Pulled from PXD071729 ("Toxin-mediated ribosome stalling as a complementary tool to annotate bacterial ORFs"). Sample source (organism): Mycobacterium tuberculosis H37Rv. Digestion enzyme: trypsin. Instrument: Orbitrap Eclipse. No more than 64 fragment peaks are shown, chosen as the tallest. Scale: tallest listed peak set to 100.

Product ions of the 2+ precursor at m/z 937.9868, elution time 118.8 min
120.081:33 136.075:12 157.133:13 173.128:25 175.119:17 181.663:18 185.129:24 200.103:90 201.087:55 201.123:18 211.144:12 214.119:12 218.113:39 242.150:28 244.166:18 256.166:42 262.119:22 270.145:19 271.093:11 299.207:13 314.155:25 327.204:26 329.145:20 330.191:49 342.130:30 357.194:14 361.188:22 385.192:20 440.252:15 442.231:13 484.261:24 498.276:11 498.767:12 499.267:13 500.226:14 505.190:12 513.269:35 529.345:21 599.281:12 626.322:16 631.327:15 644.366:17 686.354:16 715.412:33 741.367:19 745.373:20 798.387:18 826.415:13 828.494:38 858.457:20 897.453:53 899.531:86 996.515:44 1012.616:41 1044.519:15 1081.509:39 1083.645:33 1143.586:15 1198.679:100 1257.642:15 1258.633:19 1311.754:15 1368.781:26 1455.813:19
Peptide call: LAAAADPMGVVFNLSSLQA (confidence 0.99)
Calculated monoisotopic mass: 1873.9608 Da
Matched intensity: 39%
Cleavages seen: 11 of 18
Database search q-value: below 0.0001
Taxon: Mycobacterium tuberculosis
Residues whose order the peaks leave open: L1-A2, A5-D6, P7-M8, L14-L17, Q18-A19
Annotated peaks: imm. F (120.081), a2 (157.133), b2 (185.129), y2-H2O (200.103), y2-NH3 (201.087), int. AAA (214.119), y2 (218.113), b3 (256.166), a4 (299.207), b4 (327.204), int. AAAD (329.145), int. VFN (361.188), int. PMGV (385.192), int. PMGVV (484.261), b6 (513.269), int. PMGVVF (631.327), b8 (741.367), b9 (798.387), b10 (897.453), b11 (996.515), b12 (1143.586), b13 (1257.642)
Probable co-eluting peptide: M[Oxidation]C[Carbamidomethyl]LSGIDAIALADQLIR, 2+, precursor 938.49. Ions: y1 (175.119), y4 (529.345), y6 (715.412), y7 (828.494), y8 (899.531), y9 (1012.616), y11 (1198.679), y13 (1368.781), y14 (1455.813)